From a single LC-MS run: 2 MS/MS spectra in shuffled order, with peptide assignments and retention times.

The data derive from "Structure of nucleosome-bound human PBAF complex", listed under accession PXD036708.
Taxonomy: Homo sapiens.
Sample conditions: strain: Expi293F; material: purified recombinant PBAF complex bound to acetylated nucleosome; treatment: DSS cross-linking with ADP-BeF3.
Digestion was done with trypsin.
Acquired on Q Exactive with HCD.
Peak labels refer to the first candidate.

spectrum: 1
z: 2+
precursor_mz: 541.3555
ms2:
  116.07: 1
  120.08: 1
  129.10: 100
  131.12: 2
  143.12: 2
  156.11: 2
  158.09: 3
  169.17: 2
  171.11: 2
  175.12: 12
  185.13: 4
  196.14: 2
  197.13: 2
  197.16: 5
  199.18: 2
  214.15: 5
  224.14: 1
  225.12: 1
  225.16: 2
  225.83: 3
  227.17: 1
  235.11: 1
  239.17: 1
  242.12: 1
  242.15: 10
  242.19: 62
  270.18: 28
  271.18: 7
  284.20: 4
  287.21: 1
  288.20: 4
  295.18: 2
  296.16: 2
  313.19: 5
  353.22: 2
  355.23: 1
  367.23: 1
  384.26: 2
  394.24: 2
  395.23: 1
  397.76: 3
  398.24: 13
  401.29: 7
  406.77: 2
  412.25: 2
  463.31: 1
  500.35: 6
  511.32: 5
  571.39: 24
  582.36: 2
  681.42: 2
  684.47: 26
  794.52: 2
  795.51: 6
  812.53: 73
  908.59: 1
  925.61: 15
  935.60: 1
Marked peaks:
  129.10 a1
  143.12 int. AV-CO
  158.09 y1-NH3
  171.11 int. AV
  175.12 y1
  185.13 int. IA
  199.18 int. IL-CO
  214.15 int. LQ-CO
  227.17 int. IL
  242.15 int. LQ
  242.19 a2
  270.18 b2
  284.20 int. IAV
  288.20 y2
  313.19 int. QIA
  355.23 int. LQI
  384.26 y3-NH3
  398.24 b3
  401.29 y3
  406.77 y7++
  412.25 int. QIAV
  463.31 y8++
  500.35 y4
  511.32 b4
  571.39 y5
  582.36 b5
  681.42 b6
  684.47 y6
  795.51 y7-NH3
  812.53 y7
  908.59 y8-NH3
  925.61 y8
Matches:
* (cam)-VLQIAVILR 85%
* something else 15%
Recorded at 91.3 min

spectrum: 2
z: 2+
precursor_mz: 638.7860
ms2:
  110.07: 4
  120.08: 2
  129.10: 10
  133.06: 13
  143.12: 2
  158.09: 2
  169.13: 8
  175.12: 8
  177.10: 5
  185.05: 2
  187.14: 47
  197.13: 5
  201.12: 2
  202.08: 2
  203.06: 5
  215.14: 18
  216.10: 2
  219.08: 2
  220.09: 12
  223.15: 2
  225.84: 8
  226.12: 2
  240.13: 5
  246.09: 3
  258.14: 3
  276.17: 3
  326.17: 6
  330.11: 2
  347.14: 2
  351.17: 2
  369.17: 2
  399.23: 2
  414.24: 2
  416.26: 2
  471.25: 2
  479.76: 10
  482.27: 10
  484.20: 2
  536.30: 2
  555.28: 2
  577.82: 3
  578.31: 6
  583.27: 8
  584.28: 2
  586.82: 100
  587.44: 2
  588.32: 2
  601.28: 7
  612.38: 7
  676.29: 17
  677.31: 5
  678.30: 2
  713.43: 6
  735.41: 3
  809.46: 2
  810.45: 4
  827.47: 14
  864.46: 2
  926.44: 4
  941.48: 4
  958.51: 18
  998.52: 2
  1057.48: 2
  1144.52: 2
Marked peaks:
  133.06 y1
  202.08 y2-H2O
  203.06 y2-NH3
  220.09 y2
  240.13 b2-H2O
  258.14 b2
  369.17 b3-H2O
  484.20 b4-H2O
  583.27 b5-H2O
  601.28 b5
  676.29 y6
  926.44 b8
  1057.48 b9
  1144.52 b10
Matches:
* EKEDVPVEMSN 99%
Recorded at 33.8 min